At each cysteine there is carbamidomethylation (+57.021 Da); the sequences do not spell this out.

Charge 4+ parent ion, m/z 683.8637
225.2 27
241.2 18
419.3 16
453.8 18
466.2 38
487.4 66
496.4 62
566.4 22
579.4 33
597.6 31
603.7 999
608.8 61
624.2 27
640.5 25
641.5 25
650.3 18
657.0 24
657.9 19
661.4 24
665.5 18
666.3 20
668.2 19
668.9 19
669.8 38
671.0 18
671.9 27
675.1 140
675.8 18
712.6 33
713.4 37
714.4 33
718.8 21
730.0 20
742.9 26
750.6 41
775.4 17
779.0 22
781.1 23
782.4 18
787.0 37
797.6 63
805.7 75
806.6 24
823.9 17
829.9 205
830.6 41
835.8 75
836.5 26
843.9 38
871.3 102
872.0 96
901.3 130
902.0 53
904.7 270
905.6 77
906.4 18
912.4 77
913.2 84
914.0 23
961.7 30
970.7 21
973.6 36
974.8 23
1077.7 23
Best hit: N(+0.98)LFLN(+0.98)HSENATAKDIAPTLTLYVGK 0.20; alternatively N(+0.98)LFLNHSEN(+0.98)ATAKDIAPTLTLYVGK 0.20; alternatively NLFLN(+0.98)HSEN(+0.98)ATAKDIAPTLTLYVGK 0.20; alternatively NLFLN(+0.98)HSENATAKDIAPTLTLYVGK as its M+1 isotope 0.10
Matched peaks under the best match:
y4 466.2
y5 579.4
y23-NH3+++ or y23-H2O+++ 829.9
b16++ 871.3
b18++ 970.7
y9-H2O 973.6
y9-H2O iso1 974.8
b20++ 1077.7

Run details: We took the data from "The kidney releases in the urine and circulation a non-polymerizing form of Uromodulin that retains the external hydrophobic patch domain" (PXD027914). The origin of the sample is Homo sapiens. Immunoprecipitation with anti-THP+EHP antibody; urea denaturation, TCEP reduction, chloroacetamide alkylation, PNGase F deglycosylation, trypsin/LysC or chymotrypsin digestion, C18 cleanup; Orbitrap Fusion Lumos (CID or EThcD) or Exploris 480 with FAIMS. The sample: method: Orbitrap Fusion Lumos, trypsin digest, CID. enzyme=trypsin. Fragmentation type: CID. MS2 resolution: low (0.5 m/z tolerance).